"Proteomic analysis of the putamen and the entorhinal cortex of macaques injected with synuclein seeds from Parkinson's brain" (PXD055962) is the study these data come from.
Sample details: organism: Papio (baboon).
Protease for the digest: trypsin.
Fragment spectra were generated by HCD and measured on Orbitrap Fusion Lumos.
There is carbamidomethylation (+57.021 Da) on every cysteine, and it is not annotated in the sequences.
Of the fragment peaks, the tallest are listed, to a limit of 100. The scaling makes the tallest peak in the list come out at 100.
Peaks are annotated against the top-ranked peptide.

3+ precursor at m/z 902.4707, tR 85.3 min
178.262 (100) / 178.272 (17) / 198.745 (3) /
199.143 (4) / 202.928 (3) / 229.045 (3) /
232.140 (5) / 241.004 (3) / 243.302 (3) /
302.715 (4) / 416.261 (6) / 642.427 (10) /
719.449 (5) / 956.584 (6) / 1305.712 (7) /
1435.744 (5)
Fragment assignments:
y2 +GR	232.140
y4 +AI	416.261
y6 +LL	642.427
y9 +NTV	956.584
y12 +GEY	1305.712
b2 +VV	199.143
Candidate: VVAQSTNSEEIIEGEYNTVLLAIGR
Estimated confidence: fairly high, 90%
Other possibilities: nothing close
Explained intensity: 20% | Cleavages seen: 6 of 24 | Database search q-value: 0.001 | Order not fixed by the main ion series: A3-E13, G14-Y16, N17-V19, A22-I23, G24-R25